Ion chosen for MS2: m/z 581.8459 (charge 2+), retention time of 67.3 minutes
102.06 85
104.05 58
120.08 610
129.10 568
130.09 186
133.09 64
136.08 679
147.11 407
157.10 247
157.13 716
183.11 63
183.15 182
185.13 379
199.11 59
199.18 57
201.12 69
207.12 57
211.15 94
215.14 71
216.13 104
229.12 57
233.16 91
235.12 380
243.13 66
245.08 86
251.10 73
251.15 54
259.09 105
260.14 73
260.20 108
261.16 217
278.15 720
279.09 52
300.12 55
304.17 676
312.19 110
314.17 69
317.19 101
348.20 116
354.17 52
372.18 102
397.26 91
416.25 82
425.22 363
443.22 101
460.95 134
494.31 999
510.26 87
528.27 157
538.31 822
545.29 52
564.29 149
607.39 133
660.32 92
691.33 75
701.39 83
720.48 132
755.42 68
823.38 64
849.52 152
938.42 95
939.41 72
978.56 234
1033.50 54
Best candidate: ALEELIPHIK (99%)
Modifications: none | Theoretical neutral mass: 1161.6758 Da | Precursor mass error: +1.3 ppm | Share of listed intensity explained: 38% | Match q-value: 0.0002 | Protein: Xaa-Pro dipeptidase (proP, Q185M2) | Position in protein: 152-161 | Neutral mass: 1161.677 Da | Order not fixed by the main ion series: A1-L2
What each peak is: immonium E (102.06) | y1-18 (129.10) | y1-17 (130.09) | y1 (147.11) | a2 (157.13) | b2 (185.13) | y2 (260.20) | b3 (314.17) | IPH internal (348.20) | LEE-18 internal (354.17) | LEE internal (372.18) | y3 (397.26) | y7-18^2 (416.25) | b4 (443.22) | y4 (494.31) | y5 (607.39) | y6 (720.48) | y7 (849.52) | y8 (978.56)

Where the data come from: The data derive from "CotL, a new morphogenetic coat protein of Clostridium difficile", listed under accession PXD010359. The sample is from Clostridioides difficile 630. Sample details: strain: 630; material: spores; extract: total spore proteins, urea 8 M. The sample was digested using trypsin. Data were collected with HCD fragmentation on Q Exactive HF.